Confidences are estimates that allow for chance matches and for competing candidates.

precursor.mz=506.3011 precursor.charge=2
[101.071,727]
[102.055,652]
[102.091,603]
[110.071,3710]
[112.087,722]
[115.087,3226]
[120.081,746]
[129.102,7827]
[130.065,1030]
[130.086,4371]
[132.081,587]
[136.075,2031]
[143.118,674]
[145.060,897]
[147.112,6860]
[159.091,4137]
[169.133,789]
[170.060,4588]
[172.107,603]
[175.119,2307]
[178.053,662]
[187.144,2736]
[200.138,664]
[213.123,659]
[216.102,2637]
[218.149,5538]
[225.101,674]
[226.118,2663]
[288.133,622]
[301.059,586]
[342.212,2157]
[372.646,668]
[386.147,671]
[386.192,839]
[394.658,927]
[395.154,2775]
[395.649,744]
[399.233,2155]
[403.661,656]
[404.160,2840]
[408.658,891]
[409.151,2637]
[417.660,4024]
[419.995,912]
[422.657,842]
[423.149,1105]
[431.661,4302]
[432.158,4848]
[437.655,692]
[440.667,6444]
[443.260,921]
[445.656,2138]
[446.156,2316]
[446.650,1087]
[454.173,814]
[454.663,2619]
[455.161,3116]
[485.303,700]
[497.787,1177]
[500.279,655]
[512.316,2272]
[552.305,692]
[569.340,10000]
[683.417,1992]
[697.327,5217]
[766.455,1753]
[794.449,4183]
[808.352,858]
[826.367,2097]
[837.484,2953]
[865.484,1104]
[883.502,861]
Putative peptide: RLELGPQAK - high
Modified residues: none
Theoretical neutral mass: 1010.5873 Da
Mass error: +0.4 ppm
Matched intensity: 36%
Cleavages seen: 5 of 8
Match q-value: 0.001
Precursor neutral mass: 1010.588 Da
Order not shown by the fragments: R1-E3, P6-Q7
Marked peaks: b5 at 569.34 | y1-H2O at 129.10 | y1 at 147.11 | y2 at 218.15 | y1-NH3 at 130.09 | b7 at 794.45 | y8-H2O at 837.48 | b4 at 512.32 | b3 at 399.23 | a7 at 766.46 | parent-NH3^2 at 497.79 | b8 at 865.48 | y4 at 443.26 | immonium Q at 101.07 | immonium R-NH3 at 112.09 | b5-NH3 at 552.31 | y2-H2O at 200.14 | y5 at 500.28 | immonium E at 102.06

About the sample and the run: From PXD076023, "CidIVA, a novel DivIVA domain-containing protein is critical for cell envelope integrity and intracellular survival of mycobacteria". The protease used was trypsin. Recorded with HCD fragmentation (instrument: orbitrap).